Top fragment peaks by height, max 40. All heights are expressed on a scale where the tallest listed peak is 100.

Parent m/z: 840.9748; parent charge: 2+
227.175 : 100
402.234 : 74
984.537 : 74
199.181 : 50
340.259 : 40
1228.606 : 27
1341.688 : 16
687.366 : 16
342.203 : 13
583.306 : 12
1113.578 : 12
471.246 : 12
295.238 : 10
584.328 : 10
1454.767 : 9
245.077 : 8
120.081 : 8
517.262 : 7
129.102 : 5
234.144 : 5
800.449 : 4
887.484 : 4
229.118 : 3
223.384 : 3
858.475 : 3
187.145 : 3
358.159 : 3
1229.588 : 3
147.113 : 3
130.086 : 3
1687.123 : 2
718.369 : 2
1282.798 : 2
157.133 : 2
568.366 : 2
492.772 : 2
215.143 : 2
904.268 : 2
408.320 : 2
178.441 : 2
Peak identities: 129.102 = y(1)-H2O; 130.086 = y(1)-NH3; 147.113 = y(1); 199.181 = a(2); 227.175 = b(2); 229.118 = int(LD); 234.144 = y(2); 245.077 = int(DE); 340.259 = b(3); 342.203 = int(LLD); 358.159 = int(LDE); 402.234 = y(4); 471.246 = int(LLDE); 492.772 = y(10)^2+; 517.262 = y(5); 568.366 = b(5); 583.306 = int(PSIGLD); 687.366 = y(7); 800.449 = y(8); 887.484 = y(9); 984.537 = y(10); 1113.578 = y(11); 1228.606 = y(12); 1341.688 = y(13); 1454.767 = y(14)
Sequence: ILLLDEPSIGLDPASK
How sure: 99%
Next best: nothing close
Modifications: none
Calculated mass: 1679.9346 Da
Bonds covered: 12 of 15
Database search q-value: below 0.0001
Taxon: Nitrososphaera viennensis
Order not fixed by the main ion series: G10-L11, P13-A14

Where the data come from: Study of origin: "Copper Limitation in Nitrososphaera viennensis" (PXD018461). In terms of species, the sample is from Nitrososphaera viennensis EN76. Sample conditions: strain: EN76; material: cells; treatment: copper limitation (TETA chelator); time: 13 days; extract: TRIzol protein extract. Proteins were cut into peptides with trypsin. What were the spectra measured on? Q Exactive Plus. Multiply charged fragments may be listed at their singly charged m/z, since the data were charge-deconvoluted.